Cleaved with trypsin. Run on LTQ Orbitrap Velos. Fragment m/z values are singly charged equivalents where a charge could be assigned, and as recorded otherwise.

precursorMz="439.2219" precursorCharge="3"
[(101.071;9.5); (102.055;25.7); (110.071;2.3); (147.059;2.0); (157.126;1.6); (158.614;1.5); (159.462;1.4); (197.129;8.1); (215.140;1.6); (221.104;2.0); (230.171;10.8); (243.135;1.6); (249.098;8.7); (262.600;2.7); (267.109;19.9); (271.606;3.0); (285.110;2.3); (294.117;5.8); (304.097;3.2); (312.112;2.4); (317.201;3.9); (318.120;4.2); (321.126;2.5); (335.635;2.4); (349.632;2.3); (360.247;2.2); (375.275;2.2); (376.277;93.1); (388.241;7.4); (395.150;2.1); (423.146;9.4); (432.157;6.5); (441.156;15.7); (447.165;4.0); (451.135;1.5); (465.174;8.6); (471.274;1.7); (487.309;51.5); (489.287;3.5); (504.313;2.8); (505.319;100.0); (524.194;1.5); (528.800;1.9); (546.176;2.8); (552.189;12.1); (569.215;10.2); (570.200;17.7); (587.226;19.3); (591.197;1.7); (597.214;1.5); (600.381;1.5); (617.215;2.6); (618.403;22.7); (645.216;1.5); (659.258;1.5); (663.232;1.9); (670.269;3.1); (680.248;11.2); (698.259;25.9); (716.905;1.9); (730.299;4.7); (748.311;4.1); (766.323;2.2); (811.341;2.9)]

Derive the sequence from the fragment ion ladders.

From precursor m/z 439.2219 and charge 3+, the neutral mass comes to 1314.644 Da.

From the C-terminus, the y series, with water plus one proton (19.018) as its origin:
y1 376.277: +357.259 = K(+229.16)
y2 505.319: +129.042 = E
y3 618.403: +113.084 = L/I
Difference between MH+ and the last y ion: 697.25 = a gap of unknown composition

Starting from a proton (1.007), the b series reads from the N-terminus:
b2 267.109: +266.102 = a mass that would fit E + H
b3 441.156: +174.047 = C(+71.04)
b4 570.200: +129.044 = E
b5 698.259: +128.059 = Q
b6 811.341: +113.082 = L/I
From the final b ion to the whole peptide (MH+ minus water): 486.30 = a mass that would fit E + K(+229.16)

From these steps alone: <gap 266.102>C(pam)EQLEK(tmt). L stands for leucine or isoleucine, which have the same mass.

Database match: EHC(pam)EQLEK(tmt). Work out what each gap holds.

EH weighs 266.102, for the gap of 266.102.
Whole peptide: calculated 1314.644 Da, measured 1314.644.

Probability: 99%
Peak labels:
imm Q 101.071
a1+ 102.055
imm H 110.071
internal LE-CO 215.140
tag ion 230.171
internal LE 243.135
b2-H2O+ 249.098
b2+ 267.109
internal C(pam)E 304.097
internal HC(pam) 312.112
b5++ 349.632
y1+ 376.277
b3-H2O+ 423.146
internal C(pam)EQ 432.157
b3+ 441.156
y2-H2O+ 487.309
y2+ 505.319
b4-H2O+ 552.189
internal HC(pam)EQ 569.215
b4+ 570.200
y3+ 618.403
b5-H2O+ 680.248
b5+ 698.259
b6+ 811.341